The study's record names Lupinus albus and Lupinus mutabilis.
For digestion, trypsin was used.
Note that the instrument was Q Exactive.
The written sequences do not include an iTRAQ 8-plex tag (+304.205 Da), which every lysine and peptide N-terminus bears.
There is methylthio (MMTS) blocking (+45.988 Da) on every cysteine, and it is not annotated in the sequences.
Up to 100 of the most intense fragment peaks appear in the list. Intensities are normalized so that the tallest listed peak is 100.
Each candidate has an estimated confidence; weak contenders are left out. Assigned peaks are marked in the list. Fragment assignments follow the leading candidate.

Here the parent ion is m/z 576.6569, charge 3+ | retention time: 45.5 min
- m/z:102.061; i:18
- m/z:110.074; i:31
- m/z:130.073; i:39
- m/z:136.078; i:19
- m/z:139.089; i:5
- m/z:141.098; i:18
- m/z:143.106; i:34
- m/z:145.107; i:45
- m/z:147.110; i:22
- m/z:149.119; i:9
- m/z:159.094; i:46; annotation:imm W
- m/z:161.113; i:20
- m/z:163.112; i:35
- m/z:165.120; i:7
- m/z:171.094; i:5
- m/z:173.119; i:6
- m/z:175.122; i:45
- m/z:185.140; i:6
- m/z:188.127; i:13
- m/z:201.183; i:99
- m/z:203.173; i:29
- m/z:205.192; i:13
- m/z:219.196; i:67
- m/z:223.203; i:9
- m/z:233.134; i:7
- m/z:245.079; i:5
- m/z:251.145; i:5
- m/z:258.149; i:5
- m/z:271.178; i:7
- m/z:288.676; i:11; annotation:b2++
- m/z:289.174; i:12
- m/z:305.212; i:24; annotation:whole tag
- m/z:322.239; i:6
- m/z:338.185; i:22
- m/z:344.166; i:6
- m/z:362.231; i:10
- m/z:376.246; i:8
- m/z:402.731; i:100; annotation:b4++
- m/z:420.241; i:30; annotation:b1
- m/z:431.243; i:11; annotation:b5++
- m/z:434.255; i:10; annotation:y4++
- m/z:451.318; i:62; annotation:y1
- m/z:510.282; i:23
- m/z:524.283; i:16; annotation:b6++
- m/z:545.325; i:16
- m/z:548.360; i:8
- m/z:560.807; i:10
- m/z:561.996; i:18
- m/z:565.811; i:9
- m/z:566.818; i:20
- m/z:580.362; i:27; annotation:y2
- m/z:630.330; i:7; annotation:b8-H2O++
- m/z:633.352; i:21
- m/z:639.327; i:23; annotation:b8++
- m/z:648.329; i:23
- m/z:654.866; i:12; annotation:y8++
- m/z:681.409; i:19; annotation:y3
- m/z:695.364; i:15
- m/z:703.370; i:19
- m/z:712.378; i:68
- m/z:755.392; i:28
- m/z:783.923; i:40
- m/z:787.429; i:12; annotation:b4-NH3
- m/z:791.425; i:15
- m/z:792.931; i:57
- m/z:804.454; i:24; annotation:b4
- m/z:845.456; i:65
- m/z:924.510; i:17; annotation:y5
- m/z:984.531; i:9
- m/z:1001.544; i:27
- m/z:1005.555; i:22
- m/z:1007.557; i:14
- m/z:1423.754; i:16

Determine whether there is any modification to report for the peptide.
No modification to report.

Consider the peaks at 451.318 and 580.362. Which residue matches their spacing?
The distance between the peaks is 129.044, which fits the residue mass of glutamate (E), 129.043.

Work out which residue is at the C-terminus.
K = lysine.

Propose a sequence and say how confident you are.
DRLDGWTEK (confidence 0.99)

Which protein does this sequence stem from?
Putative proteasome component (PCI) domain, 26S Proteasome non-ATPase regulatory subunit 13 (Lalb_Chr09g0325361, A0A6A5LHT7, Lupinus albus), residues 360 to 368 (other genes whose proteins hold it: 3).

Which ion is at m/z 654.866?
m/z 654.866 is identified as y8++, representing the last 8 residues (RLDGWTEK), charge 2+.

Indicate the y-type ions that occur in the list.
y1, y2, y3, y4, y5 and y8.